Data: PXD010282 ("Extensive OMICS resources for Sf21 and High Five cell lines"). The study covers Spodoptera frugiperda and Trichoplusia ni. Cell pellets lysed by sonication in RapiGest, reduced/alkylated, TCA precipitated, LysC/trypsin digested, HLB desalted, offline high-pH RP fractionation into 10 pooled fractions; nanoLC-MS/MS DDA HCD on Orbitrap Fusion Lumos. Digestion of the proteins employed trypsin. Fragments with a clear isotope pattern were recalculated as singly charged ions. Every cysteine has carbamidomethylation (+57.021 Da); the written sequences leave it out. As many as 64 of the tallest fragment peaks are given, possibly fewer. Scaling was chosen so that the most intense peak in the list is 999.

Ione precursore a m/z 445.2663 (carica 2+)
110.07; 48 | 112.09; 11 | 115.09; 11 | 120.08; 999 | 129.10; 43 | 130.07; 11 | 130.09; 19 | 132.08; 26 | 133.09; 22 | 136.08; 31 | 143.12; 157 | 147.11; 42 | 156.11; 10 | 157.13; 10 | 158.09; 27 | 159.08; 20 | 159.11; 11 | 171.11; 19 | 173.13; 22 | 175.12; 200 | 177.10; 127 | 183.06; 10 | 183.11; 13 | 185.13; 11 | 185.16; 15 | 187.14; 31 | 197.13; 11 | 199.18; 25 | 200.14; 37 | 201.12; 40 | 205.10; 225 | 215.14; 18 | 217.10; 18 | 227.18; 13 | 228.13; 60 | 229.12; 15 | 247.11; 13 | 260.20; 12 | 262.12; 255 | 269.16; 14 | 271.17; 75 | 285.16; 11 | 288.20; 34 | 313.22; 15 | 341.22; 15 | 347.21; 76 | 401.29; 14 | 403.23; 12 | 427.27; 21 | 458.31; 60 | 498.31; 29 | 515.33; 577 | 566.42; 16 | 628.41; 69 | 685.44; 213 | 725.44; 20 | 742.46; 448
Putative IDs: {"FGGIGGLLR": 0.50, "FGGIGGILR": 0.50}
Observed mass: 888.518 Da
Fragment ions (top candidate): 120.08 is imm(F), 515.33 is y5, 742.46 is y8, 262.12 is b3, 205.10 is b2, 685.44 is y7, 175.12 is y1, 143.12 is int GI-CO, 177.10 is a2, 271.17 is y2-NH3, 628.41 is y6, 228.13 is int GGI, 458.31 is y4, 288.20 is y2, 498.31 is y5-NH3, 158.09 is y1-NH3, 199.18 is int LL-CO, 725.44 is y8-NH3, 171.11 is int GI, 341.22 is int IGGL, 401.29 is y3, 227.18 is int LL, 112.09 is imm(R-NH3), 285.16 is int GGIG